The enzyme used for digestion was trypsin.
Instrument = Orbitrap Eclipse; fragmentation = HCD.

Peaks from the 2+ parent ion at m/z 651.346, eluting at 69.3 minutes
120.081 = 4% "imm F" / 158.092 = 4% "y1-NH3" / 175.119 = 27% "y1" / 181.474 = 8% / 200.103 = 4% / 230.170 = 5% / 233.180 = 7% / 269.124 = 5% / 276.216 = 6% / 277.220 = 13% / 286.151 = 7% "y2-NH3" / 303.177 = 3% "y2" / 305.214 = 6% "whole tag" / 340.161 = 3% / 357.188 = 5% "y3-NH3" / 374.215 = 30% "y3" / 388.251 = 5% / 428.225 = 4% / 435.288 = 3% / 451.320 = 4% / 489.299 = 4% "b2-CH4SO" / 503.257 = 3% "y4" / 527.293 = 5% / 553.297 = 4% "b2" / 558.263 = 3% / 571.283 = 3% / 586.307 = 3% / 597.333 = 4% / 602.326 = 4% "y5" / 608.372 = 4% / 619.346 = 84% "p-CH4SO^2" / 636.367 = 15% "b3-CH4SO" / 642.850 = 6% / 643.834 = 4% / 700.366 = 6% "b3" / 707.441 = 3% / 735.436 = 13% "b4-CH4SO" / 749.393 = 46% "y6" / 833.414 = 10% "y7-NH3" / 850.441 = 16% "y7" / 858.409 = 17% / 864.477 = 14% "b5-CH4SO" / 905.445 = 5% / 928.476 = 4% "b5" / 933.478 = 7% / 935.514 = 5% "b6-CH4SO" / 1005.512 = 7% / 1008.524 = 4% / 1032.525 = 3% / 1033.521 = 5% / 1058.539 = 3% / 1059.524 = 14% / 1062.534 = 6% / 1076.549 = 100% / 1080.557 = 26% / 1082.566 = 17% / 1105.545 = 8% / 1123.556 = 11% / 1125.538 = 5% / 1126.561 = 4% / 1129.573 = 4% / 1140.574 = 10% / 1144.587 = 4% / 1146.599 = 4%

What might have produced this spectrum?
(tmtpro)-M(ox)TFVEAQR
Confidence: 0.99
Alternatives: none close

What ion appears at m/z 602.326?
The ion at m/z 602.326 is y5, corresponding to the last 5 residues (VEAQR), charge 1+.